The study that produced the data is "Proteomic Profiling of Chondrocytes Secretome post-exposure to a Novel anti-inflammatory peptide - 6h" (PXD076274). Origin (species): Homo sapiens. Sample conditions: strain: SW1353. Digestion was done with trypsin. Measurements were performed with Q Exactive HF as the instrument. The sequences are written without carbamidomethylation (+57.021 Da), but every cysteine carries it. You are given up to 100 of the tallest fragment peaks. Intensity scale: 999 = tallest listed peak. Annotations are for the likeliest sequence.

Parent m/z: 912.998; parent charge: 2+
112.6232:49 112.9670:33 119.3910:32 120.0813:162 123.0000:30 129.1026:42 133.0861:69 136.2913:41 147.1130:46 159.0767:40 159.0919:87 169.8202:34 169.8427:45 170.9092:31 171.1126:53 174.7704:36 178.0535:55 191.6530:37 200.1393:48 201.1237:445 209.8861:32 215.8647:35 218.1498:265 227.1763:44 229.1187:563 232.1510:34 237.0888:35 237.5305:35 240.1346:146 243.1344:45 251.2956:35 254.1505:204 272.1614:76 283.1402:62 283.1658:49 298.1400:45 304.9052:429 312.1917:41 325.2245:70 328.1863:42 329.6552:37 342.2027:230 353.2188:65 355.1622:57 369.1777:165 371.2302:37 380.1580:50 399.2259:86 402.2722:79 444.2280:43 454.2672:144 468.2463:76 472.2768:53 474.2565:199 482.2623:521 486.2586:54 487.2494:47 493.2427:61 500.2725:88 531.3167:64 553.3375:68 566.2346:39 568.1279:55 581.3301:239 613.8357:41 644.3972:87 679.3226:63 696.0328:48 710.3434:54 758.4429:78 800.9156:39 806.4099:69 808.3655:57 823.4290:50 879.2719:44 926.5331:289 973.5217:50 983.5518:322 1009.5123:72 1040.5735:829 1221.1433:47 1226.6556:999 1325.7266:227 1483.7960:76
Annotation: y(1) +K = 147.1130, y(2) +A = 218.1498, y(4) +AI = 402.2722, y(5) +E = 531.3167, y(6) +L = 644.3972, y(7) +N = 758.4429, y(9) +PA = 926.5331, y(10) +G = 983.5518, y(11) +G = 1040.5735, y(12) +W = 1226.6556, y(12)²⁺ = 613.8357, y(13) +V = 1325.7266, y(15) +GT = 1483.7960, b(2) +DL = 229.1187, b(3) +L = 342.2027, b(4) +G = 399.2259, b(5) +T = 500.2725, y(1)-H2O = 129.1026, y(2)-H2O = 200.1393, b(5)-H2O = 482.2623, b(6)-H2O = 581.3301, a(2) = 201.1237, a(4) = 371.2302, a(5) = 472.2768, int(GT) = 159.0767, int(LG) = 171.1126, int(LL) = 227.1763, int(LE) = 243.1344, int(LGT-H2O) = 254.1505, int(LGT) = 272.1614, int(PAN) = 283.1402, int(GTVW) = 444.2280, imm W = 159.0919
Rank 1: DLLGTVWGGPANLEAIAK, 99%
Bond coverage: 14 of 17; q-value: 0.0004; Protein: Ethylmalonyl-CoA decarboxylase (ECHDC1, Q9NTX5); Position in protein: 284-301; Species: Homo sapiens; Residues whose order the peaks leave open: D1-L2, P10-A11, A15-I16